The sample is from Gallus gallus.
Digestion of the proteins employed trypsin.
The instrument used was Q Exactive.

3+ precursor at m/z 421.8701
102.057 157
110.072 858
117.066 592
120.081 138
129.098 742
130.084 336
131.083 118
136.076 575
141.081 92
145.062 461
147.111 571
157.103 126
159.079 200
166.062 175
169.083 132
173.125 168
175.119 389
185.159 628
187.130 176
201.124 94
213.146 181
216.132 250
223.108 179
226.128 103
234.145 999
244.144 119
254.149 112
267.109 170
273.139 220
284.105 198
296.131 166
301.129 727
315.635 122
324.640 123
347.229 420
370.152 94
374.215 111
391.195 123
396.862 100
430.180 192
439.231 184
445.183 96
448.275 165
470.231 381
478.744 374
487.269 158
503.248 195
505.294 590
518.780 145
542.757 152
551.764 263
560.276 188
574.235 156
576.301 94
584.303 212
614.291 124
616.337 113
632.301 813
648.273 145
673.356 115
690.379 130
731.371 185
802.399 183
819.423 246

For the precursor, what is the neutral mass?
Subtract 1.00728 from the m/z and multiply the result by 3: 1262.588 Da.

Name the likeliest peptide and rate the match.
- GSYHEGQGTLSK: very high, 99%

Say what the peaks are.
102.06 is E immonium, 110.07 is H immonium, 117.07 is a2, 130.08 is y1-17, 136.08 is Y immonium, 145.06 is b2, 147.11 is y1, 201.12 is int. LS, 216.13 is y2-18, 234.15 is y2, 244.14 is y5-18^2, 267.11 is int. HE, 301.13 is int. YH, 347.23 is y3, 445.18 is b4, 448.28 is y4, 470.23 is y9-17^2, 478.74 is y9^2, 505.29 is y5, 551.76 is y10-17^2, 560.28 is y10^2, 616.34 is y6-17, 632.30 is precursor^2, 673.36 is y7-17, 690.38 is y7, 802.40 is y8-17, 819.42 is y8

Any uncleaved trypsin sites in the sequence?
Zero.

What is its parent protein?
Myelin basic protein (MBP, P15720), residues 141 to 152.

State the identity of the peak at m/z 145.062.
The peak at m/z 145.062 comes from b2, that is, the first 2 residues (GS), charge 1+.

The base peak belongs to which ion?
m/z 234.145: y2, the last 2 residues (SK), charge 1+.